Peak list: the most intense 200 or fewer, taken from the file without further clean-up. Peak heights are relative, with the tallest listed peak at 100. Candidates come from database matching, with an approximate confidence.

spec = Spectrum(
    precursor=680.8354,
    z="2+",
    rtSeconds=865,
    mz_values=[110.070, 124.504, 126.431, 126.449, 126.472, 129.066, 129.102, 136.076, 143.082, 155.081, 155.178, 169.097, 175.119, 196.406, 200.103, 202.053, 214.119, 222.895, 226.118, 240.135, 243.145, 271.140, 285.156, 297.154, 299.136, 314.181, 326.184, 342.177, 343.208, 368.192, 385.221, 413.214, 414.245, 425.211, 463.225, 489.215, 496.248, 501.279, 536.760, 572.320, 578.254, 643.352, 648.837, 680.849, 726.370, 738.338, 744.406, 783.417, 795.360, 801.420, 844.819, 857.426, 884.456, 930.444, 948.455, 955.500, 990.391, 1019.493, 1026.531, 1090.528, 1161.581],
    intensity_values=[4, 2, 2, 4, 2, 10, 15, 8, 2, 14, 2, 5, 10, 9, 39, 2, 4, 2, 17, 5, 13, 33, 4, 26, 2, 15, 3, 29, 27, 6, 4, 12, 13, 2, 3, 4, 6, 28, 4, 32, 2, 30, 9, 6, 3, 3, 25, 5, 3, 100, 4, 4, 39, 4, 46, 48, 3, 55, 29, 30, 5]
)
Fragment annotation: 175.119 [y1 +R], 343.208 [y3 +PA], 414.245 [y4 +A], 501.279 [y5 +S], 572.320 [y6 +A], 643.352 [y7 +A], 744.406 [y8 +T], 801.420 [y9 +G], 948.455 [y10 +M(ox)], 1019.493 [y11 +A], 1090.528 [y12 +A], 129.066 [b2 +GA], 200.103 [b3 +A], 271.140 [b4 +A], 342.177 [b5 +A], 413.214 [b6 +A], 326.184 [y3-NH3], 783.417 [y9-H2O], 884.456 [y10-CH4SO], 930.444 [y10-H2O], 955.500 [y11-CH4SO], 1026.531 [y12-CH4SO], 536.760 [y12-H2O++], 496.248 [b7-CH4SO], 243.145 [a4], 314.181 [a5], 385.221 [a6], 648.837 [precursor-CH4SO++], 143.082 [int(AA)], 169.097 [int(AP)], 214.119 [int(AAA)], 240.135 [int(APA)], 285.156 [int(AAAA)]
What it could be:
* GAAAAAM(ox)GTAASAPAR: 99%
Molecular formula: C54H93N19O20S
Precursor error: -0.2 ppm
Cleavages seen: 13 of 15
Precursor neutral mass: 1359.656 Da
Residues the ladder does not order: G1-A2, P14-A15

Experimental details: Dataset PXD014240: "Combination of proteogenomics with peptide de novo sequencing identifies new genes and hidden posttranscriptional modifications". The analysed material came from Sordaria macrospora. Experimental condition: strain: R19027 (wild type); genotype: wild type; genome: PRJNA391581; material: mycelium; time: 7 days; medium: BMM liquid medium; method: trypsin digestion, pH 8. The enzyme used for digestion was trypsin.